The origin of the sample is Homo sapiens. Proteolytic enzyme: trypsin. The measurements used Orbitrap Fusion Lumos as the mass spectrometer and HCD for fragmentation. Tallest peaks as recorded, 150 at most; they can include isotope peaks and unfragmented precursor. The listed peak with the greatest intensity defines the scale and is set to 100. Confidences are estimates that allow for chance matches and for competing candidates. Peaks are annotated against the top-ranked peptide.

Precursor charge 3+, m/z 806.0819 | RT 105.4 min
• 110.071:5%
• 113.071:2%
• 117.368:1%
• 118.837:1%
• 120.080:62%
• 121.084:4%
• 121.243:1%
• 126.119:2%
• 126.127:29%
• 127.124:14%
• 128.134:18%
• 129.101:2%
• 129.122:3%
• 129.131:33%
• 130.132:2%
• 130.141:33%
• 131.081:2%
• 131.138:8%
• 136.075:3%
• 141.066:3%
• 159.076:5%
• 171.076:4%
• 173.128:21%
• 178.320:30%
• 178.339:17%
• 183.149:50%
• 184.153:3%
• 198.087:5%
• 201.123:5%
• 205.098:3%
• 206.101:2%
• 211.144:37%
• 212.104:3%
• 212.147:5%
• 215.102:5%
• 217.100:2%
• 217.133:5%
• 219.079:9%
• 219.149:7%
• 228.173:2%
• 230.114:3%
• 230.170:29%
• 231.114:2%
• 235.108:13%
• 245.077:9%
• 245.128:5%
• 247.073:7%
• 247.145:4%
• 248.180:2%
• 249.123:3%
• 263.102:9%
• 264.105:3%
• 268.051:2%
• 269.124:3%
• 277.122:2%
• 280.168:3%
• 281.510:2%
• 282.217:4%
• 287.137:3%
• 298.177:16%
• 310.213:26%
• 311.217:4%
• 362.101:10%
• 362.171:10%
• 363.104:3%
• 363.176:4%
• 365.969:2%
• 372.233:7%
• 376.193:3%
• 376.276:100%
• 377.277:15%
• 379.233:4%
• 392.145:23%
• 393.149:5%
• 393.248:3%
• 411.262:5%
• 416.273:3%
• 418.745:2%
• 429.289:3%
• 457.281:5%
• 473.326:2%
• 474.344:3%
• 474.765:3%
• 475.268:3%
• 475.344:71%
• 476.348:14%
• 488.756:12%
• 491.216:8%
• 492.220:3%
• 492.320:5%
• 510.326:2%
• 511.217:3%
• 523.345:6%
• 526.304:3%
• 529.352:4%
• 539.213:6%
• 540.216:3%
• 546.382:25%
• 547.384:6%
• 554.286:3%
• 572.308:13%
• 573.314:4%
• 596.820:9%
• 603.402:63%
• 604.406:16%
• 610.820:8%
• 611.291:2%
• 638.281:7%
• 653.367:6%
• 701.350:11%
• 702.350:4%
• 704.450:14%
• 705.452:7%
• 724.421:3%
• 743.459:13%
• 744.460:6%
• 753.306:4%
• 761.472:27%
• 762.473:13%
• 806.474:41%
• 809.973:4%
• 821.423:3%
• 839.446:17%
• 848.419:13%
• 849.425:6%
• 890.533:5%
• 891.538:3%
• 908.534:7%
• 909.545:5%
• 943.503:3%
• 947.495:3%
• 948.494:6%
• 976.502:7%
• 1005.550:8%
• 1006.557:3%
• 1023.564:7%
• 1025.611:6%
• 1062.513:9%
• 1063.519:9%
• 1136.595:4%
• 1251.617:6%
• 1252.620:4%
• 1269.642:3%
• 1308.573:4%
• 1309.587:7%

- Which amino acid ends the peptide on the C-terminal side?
  Residue: lysine (K).

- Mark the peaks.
  Imm-F 120.080
Imm-F iso1 121.084
tag reporter 126.119
tag reporter 126.127
tag reporter 127.124
tag reporter 128.134
tag reporter 129.131
tag reporter 130.132
tag reporter 130.141
internal GT-CO 131.081
tag reporter 131.138
internal GT-H2O 141.066
internal GT 159.076
a2 173.128
internal LP-CO 183.149
internal LP-CO iso1 184.153
b2 201.123
internal FG 205.098
internal LP 211.144
internal TGA-H2O 212.104
internal LP iso1 212.147
internal VD 215.102
internal DM-CO 219.079
internal VF-CO 219.149
internal TGA 230.114
tag ion 230.170
internal FD-CO 235.108
internal DE 245.077
internal DM 247.073
internal VF 247.145
internal FD 263.102
internal FD iso1 264.105
b3-H2O 280.168
internal GTGA 287.137
b3 298.177
internal PIV 310.213
internal PIV iso1 311.217
internal DMD 362.101
internal VFD 362.171
internal DMD iso1 363.104
internal VFD iso1 363.176
y6-H2O++ 372.233
y1 376.276
y1 iso1 377.277
internal FDE 392.145
internal FDE iso1 393.149
b4-H2O 393.248
b4 411.262
internal PIVF 457.281
y2 475.344
y2 iso1 476.348
internal VFDE 491.216
internal VFDE iso1 492.220
b5-H2O 492.320
b5 510.326
y3-NH3 529.352
internal FDEF 539.213
internal FDEF iso1 540.216
y3 546.382
y3 iso1 547.384
internal PIVFD 572.308
internal PIVFD iso1 573.314
y4 603.402
y4 iso1 604.406
internal PIVFDE 701.350
internal PIVFDE iso1 702.350
y5 704.450
y5 iso1 705.452
y6-H2O 743.459
y6-H2O iso1 744.460
y6 761.472
y6 iso1 762.473
y7-H2O 890.533
y7-H2O iso1 891.538
y7 908.534
y7 iso1 909.545
y8-H2O 1005.550
y8-H2O iso1 1006.557
y8 1023.564
y9-H2O 1136.595
y10-H2O 1251.617
y10-H2O iso1 1252.620
y10 1269.642

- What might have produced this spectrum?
  SLPIVFDEFVDMDFGTGAVK[+229.1629]
Confidence in the match: 0.99
Competing matches: none

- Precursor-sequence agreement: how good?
  Referenced to the computed m/z of 806.0818, the error is +0.2 ppm.

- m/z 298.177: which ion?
  For m/z 298.177, the assignment is b3: the first 3 residues (SLP), charge 1+.

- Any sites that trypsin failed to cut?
  Zero.

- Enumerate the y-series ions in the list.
  y1, y2, y3, y4, y5, y6, y7, y8 and y10.